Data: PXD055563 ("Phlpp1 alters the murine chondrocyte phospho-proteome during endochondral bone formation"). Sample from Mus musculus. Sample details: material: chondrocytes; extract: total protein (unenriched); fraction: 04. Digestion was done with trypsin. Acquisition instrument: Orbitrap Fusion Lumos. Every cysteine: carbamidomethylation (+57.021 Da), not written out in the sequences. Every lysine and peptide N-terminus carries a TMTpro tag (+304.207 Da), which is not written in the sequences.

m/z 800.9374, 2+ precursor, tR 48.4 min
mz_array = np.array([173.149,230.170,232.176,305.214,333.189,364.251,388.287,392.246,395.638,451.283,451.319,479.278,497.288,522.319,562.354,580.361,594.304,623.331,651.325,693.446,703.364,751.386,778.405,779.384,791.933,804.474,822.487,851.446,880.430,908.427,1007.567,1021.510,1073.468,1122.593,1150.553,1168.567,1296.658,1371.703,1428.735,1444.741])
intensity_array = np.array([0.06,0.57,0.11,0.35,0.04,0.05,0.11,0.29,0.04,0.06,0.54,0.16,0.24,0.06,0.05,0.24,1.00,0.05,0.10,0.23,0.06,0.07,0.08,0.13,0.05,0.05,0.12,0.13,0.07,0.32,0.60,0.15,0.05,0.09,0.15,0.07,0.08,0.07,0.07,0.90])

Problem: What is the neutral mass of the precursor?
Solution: Subtract 1.00728 from the m/z and multiply the result by 2: 1599.860 Da.

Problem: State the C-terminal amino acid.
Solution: Lysine (K)

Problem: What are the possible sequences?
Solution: SSN[+0.9840]GQELEK [99%]

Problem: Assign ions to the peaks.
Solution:
594.304: b(3)
1007.567: y(6)
451.319: y(1)
305.214: intact tag
908.427: b(6)
392.246: b(1)
580.361: y(2)
693.446: y(3)
479.278: b(2)
1150.553: b(8)
1021.510: b(7)
779.384: b(5)
822.487: y(4)
651.325: b(4)
1122.593: y(7)
880.430: a(6)
751.386: a(5)
451.283: a(2)
804.474: y(4)-18
791.933: prec-18^2
623.331: a(4)
562.354: y(2)-18
364.251: a(1)